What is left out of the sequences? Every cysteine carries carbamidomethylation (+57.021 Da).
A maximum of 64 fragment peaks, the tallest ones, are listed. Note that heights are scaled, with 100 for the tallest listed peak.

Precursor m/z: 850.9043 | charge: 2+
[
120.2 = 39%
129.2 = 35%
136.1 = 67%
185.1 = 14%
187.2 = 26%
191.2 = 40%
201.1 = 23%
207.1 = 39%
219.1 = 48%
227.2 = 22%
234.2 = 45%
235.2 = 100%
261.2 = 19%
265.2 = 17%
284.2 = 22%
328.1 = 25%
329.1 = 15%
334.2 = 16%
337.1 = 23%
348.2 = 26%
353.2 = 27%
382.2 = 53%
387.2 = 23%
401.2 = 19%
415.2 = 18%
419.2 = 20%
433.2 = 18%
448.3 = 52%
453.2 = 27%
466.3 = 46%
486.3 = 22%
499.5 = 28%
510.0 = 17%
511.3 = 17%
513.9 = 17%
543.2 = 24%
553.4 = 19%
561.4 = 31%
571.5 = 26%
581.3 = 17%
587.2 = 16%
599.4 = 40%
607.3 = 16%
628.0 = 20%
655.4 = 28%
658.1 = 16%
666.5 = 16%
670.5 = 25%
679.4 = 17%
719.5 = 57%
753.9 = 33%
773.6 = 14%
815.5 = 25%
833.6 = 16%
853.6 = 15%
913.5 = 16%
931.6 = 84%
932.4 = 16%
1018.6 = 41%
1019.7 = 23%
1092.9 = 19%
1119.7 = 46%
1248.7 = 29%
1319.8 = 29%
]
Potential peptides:
  YAFAETSPDGTLDVSK (99%)
Mods: none; Elemental formula: C75H113N17O28; Mass error: -0.0 ppm; Bond coverage: 10 of 15
Peak annotations: 120.2 Imm-F | 129.2 y1-H2O | 207.1 a2 | 234.2 y2 | 235.2 b2 | 382.2 b3 | 448.3 y4 | 453.2 b4 | 466.3 y9++ | 510.0 y10++ | 561.4 y5 | 655.4 a6 | 719.5 y7 | 913.5 y9-H2O | 931.6 y9 | 1018.6 y10 | 1019.7 y10 isotope | 1119.7 y11 | 1248.7 y12 | 1319.8 y13

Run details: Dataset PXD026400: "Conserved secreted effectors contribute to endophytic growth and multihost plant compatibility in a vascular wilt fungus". Sample origin: Fusarium oxysporum f. sp. lycopersici 4287. Sample conditions: strain: 4287; extract: secreted proteins, 3 kDa cutoff concentrate, in-gel trypsin digest. Enzyme used for proteolysis: trypsin. MS instrument: LTQ Orbitrap Elite. Fragment masses are of low resolution, good to about 0.5 m/z.